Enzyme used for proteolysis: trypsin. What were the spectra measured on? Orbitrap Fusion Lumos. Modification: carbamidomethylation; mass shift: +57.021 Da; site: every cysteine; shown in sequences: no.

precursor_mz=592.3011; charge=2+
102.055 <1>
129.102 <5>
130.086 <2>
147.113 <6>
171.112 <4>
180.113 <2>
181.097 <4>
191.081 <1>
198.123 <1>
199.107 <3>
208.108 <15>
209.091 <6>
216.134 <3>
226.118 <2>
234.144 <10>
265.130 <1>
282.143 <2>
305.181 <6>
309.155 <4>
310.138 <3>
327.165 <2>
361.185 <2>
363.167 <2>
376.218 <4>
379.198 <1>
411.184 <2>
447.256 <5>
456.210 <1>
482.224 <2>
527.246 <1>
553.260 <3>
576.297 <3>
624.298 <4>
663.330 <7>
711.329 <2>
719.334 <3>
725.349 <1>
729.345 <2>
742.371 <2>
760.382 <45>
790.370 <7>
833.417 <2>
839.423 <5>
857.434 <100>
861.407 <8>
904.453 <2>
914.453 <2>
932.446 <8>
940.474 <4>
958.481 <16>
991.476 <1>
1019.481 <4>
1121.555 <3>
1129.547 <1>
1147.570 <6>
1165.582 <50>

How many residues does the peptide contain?
Its length is 12 residues.

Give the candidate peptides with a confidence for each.
QPTPPSEAAASK
Match confidence: confident, 99%

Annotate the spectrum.
imm(E) 102.055
y1-18 129.102
y1-17 130.086
y1 147.113
internal PT-28 171.112
internal PT-18 181.097
a2 198.123
internal PT 199.107
b2-18 208.108
b2-17 209.091
y2-18 216.134
b2 226.118
y2 234.144
internal PPS 282.143
y3 305.181
b3-18 309.155
b3-17 310.138
b3 327.165
y4 376.218
internal PPSE 411.184
y5 447.256
internal PSEAA 456.210
internal PPSEA 482.224
internal PSEAAA 527.246
internal PPSEAA 553.260
y6 576.297
y7 663.330
b7-18 719.334
y8-18 742.371
y8 760.382
b8-18 790.370
y9-18 839.423
y9 857.434
b9-18 861.407
b10-18 932.446
y10-18 940.474
y10 958.481
b11-18 1019.481

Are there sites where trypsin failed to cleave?
No.